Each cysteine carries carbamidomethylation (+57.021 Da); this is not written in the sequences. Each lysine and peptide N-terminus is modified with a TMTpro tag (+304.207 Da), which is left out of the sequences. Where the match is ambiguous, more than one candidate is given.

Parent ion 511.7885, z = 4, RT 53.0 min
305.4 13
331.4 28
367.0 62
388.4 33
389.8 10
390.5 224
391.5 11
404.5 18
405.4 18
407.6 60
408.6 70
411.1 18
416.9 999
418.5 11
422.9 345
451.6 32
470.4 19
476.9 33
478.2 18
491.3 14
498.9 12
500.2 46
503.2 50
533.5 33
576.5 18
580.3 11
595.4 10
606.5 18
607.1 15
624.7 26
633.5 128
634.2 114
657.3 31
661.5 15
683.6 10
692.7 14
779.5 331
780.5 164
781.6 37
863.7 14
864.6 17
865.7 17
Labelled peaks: y7 at 779.5, y7^2 at 390.5, y9^2 +TK at 657.3, b2 +VE at 533.5, b6-H2O^2 at 624.7, b6^2 or a3 at 633.5, y7 13C at 780.5
Possible sequences:
1. VEQATKPSFESGR (99%)
Molecular formula: C77[13C]14H148N20[15N]4O28; Observed mass: 2043.125 Da; Residues the ladder does not order: V1-E2, Q3-A4, T5-K6, P7-R13

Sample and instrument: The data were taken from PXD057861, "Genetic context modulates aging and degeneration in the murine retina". This sample is of Mus musculus origin. The digest was prepared with trypsin. Setup: Orbitrap Eclipse, CID. Expect fragment mass errors of up to 0.5 m/z.